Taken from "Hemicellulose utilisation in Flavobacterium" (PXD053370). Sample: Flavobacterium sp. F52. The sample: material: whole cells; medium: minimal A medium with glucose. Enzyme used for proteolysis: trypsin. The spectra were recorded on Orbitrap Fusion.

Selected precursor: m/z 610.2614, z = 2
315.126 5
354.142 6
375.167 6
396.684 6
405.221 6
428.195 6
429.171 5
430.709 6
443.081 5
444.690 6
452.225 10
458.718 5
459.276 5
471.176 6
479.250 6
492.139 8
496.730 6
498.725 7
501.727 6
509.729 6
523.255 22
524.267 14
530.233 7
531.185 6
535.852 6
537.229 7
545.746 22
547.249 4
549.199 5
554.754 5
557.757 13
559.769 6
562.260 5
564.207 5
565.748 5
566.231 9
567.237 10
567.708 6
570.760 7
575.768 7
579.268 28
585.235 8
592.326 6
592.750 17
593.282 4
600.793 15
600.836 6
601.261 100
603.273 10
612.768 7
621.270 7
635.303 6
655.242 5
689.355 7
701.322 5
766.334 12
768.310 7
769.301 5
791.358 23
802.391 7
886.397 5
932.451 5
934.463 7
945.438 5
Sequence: EGQNHMAYNR (0.90)
Calculated monoisotopic mass: 1218.5200 Da
Precursor mass error: -9.6 ppm
Observed mass: 1218.508 Da
Peak labels:
m/z 601.261: parent-H2O++
m/z 791.358: y6
m/z 545.746: y9++
m/z 523.255: y4
m/z 452.225: y3
m/z 566.231: b5
m/z 768.310: b7
m/z 537.229: y9-NH3++
m/z 444.690: y7-NH3++
m/z 549.199: b5-NH3
m/z 315.126: b3
m/z 429.171: b4